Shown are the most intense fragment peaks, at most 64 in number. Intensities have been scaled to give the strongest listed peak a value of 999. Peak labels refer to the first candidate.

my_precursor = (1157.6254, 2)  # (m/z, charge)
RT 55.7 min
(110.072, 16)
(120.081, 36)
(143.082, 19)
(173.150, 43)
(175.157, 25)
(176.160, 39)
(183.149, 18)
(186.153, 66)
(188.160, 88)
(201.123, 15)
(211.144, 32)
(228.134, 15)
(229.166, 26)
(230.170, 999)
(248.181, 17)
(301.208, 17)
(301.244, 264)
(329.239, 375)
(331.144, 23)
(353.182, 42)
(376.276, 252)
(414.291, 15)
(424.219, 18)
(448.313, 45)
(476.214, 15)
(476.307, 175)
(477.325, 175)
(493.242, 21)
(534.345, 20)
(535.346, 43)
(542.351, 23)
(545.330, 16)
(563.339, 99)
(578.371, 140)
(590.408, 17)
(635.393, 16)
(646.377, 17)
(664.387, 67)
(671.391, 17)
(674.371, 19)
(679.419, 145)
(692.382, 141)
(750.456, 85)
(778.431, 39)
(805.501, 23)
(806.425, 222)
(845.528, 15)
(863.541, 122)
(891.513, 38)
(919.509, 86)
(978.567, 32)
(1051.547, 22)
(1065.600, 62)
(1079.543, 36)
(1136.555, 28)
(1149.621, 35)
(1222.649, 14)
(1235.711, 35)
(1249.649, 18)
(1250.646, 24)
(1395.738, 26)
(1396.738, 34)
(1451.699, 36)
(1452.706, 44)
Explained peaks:
376.28	y1 +K(tmt)
477.33	y2 +T
578.37	y3 +T
679.42	y4 +T
750.46	y5 +A
863.54	y6 +L
978.57	y7 +D
1065.60	y8 +S
1235.71	y10 +GL
1395.74	y11 +C(cam)
329.24	b1 +(tmt)-V
476.31	b2 +F
563.34	b3 +S
692.38	b4 +E
806.43	b5 +N
919.51	b6 +L
1079.54	b7 +C(cam)
1136.56	b8 +G
1249.65	b9 +L
1451.70	b11 +SD
845.53	y6-H2O
545.33	b3-H2O
674.37	b4-H2O
301.24	a1
448.31	a2
535.35	a3
664.39	a4
778.43	a5
891.51	a6
1051.55	a7
201.12	int. LS
228.13	int. NL
331.14	int. LC(cam)G
120.08	F immonium
230.17	intact tag
1250.65	b9 iso1
1396.74	y11 iso1
1452.71	b11 iso1
Match: (tmt)-VFSENLC(cam)GLSDLATTTK(tmt), 99%
Elemental formula: C95[13C]8H170N22[15N]2O33S | Monoisotopic mass: 2313.2292 Da | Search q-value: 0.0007 | From protein: Myosin-binding protein H (Mybph, P70402) | Position in protein: 346-362 | Observed mass: 2313.236 Da | Residues whose order the peaks leave open: none

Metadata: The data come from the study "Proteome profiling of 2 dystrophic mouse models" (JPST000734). Source species: Mus musculus. Peptides were generated by digestion with trypsin. The peptide ions were fragmented by HCD; the mass spectrometer was Q Exactive.